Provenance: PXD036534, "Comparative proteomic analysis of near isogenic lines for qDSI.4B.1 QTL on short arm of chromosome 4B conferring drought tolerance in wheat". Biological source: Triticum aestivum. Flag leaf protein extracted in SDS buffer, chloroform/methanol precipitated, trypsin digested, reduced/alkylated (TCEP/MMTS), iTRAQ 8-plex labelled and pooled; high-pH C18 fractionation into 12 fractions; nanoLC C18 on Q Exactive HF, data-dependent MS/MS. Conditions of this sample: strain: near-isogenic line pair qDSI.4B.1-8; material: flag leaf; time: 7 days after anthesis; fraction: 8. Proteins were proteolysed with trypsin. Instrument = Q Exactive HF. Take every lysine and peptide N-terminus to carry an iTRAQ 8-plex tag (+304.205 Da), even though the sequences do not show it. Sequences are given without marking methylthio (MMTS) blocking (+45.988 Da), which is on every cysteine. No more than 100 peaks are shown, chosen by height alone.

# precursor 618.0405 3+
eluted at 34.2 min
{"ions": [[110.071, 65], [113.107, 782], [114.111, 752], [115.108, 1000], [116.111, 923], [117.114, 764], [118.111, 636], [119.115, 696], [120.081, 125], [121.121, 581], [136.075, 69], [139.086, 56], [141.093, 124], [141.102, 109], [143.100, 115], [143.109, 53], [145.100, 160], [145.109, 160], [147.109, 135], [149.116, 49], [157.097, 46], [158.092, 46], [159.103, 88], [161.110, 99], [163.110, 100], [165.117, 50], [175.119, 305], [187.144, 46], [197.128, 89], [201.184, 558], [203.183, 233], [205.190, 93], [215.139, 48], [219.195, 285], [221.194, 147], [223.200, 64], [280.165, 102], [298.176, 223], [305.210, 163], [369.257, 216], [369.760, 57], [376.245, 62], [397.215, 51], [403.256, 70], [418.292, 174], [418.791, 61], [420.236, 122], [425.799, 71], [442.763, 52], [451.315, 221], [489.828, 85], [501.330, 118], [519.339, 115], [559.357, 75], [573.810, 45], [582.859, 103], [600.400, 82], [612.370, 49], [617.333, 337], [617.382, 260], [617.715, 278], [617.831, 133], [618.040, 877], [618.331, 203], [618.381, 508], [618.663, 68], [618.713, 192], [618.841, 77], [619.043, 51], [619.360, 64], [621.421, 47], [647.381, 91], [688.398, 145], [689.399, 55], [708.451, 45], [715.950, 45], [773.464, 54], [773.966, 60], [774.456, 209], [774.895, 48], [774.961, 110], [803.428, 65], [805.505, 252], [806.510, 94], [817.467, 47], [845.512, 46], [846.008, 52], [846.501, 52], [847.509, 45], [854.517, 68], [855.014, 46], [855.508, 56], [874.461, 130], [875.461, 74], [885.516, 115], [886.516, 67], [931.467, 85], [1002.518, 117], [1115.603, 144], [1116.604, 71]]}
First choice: KLQADELATVR - 99%
PTMs: only the fixed ones | Molecular formula: C67[13C]14H142N22[15N]2O24 | Monoisotopic mass: 1851.1039 Da | Matched intensity: 52% | Cleavages seen: 7 of 10 | Observed mass: 1851.100 Da | Order not fixed by the main ion series: L7-V10
Peak assignments:
m/z 113.107: tag reporter
m/z 114.111: tag reporter
m/z 115.108: tag reporter
m/z 116.111: tag reporter
m/z 117.114: tag reporter
m/z 118.111: tag reporter
m/z 119.115: tag reporter
m/z 121.121: tag reporter
m/z 158.092: y1-NH3+
m/z 175.119: y1+
m/z 305.210: cleaved tag
m/z 369.257: b1++
m/z 369.760: b1++ isotope
m/z 425.799: b2++
m/z 489.828: b3++
m/z 559.357: y5+
m/z 582.859: b5++
m/z 612.370: prec-NH3+++
m/z 618.040: prec+++
m/z 647.381: b6++
m/z 688.398: y6+
m/z 689.399: y6+ isotope
m/z 803.428: y7+
m/z 874.461: y8+
m/z 875.461: y8+ isotope
m/z 1002.518: y9+
m/z 1115.603: y10+
m/z 1116.604: y10+ isotope